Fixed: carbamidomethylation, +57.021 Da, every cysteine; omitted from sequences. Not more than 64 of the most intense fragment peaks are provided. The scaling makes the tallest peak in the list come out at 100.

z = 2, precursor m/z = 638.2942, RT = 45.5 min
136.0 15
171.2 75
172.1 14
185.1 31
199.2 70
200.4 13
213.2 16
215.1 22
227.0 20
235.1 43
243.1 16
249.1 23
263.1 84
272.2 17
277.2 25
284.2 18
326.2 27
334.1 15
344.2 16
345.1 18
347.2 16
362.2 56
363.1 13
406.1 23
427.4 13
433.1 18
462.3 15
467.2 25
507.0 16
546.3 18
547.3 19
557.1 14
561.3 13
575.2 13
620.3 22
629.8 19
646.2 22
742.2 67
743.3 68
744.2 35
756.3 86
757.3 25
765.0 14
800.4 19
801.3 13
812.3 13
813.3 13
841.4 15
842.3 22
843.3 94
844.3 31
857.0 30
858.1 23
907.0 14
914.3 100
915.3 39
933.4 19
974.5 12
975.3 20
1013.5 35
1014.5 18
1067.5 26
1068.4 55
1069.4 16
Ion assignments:
y1	185.1
y5	756.3
y6	843.3
y7	914.3
y8	1013.5
b2	263.1
b3	362.2
b4	433.1
b3-H2O	344.2
a2	235.1
a3	334.1
b3 isotope	363.1
y5 isotope	757.3
y6 isotope	844.3
y7 isotope	915.3
y8 isotope	1014.5
Assignment: DFVASPQCWR(+10) (prob. 99%)
Precursor mass error: -0.2 ppm | Explained intensity: 38% | Cleavages seen: 5 of 9 | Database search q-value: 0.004 | Residues the ladder does not order: D1-F2, P6-W9

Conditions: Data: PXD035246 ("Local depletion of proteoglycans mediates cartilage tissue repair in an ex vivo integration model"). The sample originates from Sus scrofa domesticus. Conditions of this sample: material: articular cartilage explant; medium: SILAC DMEM with 10% dialyzed FBS, heavy arginine and lysine. Protease used: trypsin. Spectra were recorded on Orbitrap Fusion Lumos using HCD fragmentation. Expect fragment mass errors of up to 0.5 m/z.